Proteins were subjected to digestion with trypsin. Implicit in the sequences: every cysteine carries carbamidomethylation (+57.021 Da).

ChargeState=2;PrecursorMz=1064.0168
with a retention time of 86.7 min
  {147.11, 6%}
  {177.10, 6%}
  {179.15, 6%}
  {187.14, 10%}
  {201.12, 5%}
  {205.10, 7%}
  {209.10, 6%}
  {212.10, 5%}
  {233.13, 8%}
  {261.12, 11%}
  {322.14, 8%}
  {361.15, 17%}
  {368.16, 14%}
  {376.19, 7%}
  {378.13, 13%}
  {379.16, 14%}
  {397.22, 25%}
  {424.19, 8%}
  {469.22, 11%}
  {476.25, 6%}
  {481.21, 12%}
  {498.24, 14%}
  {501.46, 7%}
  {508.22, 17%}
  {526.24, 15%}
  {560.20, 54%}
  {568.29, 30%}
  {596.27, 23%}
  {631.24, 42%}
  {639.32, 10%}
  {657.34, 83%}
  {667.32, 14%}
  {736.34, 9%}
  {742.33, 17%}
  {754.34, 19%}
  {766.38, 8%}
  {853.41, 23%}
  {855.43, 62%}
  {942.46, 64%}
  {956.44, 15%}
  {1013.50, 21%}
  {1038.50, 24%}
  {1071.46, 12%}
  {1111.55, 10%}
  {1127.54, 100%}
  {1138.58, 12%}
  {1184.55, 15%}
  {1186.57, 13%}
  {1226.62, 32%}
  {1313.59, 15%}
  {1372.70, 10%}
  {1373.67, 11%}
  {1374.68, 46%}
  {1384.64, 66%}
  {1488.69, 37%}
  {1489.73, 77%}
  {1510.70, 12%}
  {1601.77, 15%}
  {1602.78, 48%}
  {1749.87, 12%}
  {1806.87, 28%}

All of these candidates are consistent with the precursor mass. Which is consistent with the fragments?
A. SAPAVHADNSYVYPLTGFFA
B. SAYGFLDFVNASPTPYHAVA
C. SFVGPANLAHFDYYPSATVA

B, SAYGFLDFVNASPTPYHAVA.

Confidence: 99%
Fragment annotation:
  397.22 y4
  657.34 y6 +PY
  855.43 y8 +PT
  942.46 y9 +S
  1013.50 y10 +A
  1127.54 y11 +N
  1226.62 y12 +V
  1373.67 y13 +F
  1488.69 y14 +D
  1601.77 y15 +L
  322.14 b3 +SAY
  379.16 b4 +G
  526.24 b5 +F
  639.32 b6 +L
  754.34 b7 +D
  361.15 b4-H2O
  508.22 b5-H2O
  736.34 b7-H2O
  177.10 internal GF-CO
  205.10 internal GF
  209.10 internal HA
  261.12 internal PY
  376.19 internal FLD
  469.22 internal PYHA
  568.29 internal PYHAV
  667.32 internal PTPYHA